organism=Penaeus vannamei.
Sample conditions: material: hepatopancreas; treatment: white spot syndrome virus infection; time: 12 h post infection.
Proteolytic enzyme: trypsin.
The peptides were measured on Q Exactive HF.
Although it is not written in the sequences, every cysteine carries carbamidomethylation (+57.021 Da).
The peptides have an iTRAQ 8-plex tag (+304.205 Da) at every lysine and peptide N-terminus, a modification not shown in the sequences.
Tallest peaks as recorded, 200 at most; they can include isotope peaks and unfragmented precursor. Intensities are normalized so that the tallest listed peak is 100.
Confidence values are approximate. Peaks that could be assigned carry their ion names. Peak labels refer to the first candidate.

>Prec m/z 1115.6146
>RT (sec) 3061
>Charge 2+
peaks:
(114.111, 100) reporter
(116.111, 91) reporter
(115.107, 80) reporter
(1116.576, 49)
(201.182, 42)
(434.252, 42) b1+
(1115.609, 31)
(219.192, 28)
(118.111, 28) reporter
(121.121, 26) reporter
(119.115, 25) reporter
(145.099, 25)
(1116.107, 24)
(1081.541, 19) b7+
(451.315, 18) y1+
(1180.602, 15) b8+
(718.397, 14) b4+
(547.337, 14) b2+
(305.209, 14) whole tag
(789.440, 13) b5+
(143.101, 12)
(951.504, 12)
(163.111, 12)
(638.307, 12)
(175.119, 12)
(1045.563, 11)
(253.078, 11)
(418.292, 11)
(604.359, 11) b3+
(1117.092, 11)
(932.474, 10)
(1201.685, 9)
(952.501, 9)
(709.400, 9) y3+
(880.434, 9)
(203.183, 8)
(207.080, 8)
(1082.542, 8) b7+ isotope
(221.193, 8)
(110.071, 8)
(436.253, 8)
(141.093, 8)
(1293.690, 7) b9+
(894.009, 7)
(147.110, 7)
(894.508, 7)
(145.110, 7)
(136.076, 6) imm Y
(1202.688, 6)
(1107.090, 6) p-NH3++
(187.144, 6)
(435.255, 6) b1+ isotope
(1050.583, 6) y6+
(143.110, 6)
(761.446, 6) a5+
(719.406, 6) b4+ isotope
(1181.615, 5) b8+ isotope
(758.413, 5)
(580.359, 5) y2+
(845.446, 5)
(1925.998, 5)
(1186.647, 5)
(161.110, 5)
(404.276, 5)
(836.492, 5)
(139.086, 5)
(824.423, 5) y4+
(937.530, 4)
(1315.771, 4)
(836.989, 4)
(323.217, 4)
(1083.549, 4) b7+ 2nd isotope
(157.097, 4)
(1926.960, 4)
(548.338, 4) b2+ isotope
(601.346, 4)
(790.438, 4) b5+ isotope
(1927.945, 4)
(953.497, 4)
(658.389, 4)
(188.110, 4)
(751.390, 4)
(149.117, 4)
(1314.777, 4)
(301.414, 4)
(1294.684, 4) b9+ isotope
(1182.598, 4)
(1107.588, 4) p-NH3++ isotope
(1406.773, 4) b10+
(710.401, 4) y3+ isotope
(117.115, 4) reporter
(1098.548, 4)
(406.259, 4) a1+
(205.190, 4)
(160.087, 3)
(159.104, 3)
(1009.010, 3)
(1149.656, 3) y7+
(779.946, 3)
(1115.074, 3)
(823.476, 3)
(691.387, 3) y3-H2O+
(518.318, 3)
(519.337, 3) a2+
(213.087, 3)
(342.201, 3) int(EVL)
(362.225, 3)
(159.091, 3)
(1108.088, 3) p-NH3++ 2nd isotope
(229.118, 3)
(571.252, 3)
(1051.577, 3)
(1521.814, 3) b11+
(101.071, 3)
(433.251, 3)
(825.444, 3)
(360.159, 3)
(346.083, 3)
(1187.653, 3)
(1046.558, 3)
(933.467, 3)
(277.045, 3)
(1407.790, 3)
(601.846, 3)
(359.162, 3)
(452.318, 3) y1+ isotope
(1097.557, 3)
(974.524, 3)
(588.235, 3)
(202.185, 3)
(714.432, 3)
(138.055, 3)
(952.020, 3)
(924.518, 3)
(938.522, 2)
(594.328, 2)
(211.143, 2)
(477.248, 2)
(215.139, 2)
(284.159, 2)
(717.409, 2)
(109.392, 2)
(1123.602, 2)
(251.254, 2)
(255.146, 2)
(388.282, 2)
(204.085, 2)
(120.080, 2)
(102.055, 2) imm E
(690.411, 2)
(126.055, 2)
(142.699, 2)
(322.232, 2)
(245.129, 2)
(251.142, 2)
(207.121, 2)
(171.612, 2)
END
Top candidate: ELGNAYEVLIDEEK, probability 90%
Mods: only the fixed ones | Formula: C85[13C]14H160N22[15N]2O33 | Calculated mass: 2229.1990 Da | Error: +7.0 ppm | Explained intensity: 48% | From protein: J domain-containing protein (C7M84_023346, A0A423U424) | Protein's organism: Penaeus vannamei | Precursor neutral mass: 2229.215 Da | Order not fixed by the main ion series: Y6-E7